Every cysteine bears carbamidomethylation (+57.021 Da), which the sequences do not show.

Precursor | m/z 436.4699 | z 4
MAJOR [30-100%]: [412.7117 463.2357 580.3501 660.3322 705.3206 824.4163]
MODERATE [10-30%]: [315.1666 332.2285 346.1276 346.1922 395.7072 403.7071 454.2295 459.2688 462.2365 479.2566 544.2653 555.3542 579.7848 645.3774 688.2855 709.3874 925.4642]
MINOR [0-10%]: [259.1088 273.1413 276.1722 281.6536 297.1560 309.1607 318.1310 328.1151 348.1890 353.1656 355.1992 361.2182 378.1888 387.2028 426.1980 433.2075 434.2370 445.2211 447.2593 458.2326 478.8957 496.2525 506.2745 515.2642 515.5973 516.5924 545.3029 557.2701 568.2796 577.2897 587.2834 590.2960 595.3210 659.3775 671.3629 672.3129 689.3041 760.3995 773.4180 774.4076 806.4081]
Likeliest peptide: GKEFQDITN[+0.9840]ETFKGK
How sure: very high, 99%
PTMs: deamidation on N9
Elemental formula: C77H119N19O27
Theoretical neutral mass: 1741.8523 Da
Precursor mass error: -1.0 ppm
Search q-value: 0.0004
Source protein: Alkyl hydroperoxide reductase C (ahpC, Q1DC07)
Precursor neutral mass: 1741.850 Da
Peak identities:
463.2357 → y8++
705.3206 → b6+
824.4163 → y7+
412.7117 → y7++
580.3501 → y5+
454.2295 → y8-H2O++
925.4642 → y8+
709.3874 → y6+
688.2855 → b6-NH3+
462.2365 → b4+
332.2285 → y3+
346.1922 → y6-H2O++
315.1666 → b3+
346.1276 → int(TN[+0.9840]E)
403.7071 → y7-H2O++
297.1560 → b3-H2O+
355.1992 → y6++
577.2897 → y10++
568.2796 → y10-H2O++
353.1656 → b6++
434.2370 → a4+
590.2960 → b5+
806.4081 → y7-H2O+
328.1151 → int(TN[+0.9840]E-H2O)
309.1607 → y8+++
276.1722 → int(FK)

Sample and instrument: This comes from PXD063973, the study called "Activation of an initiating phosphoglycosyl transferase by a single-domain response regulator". The sample was prepared from Myxococcus xanthus DK 1622. Recorded for this sample: strain: DK1622 background; material: cells. Proteolysis: trypsin. Fragmentation by HCD; spectra measured on Orbitrap Exploris 480.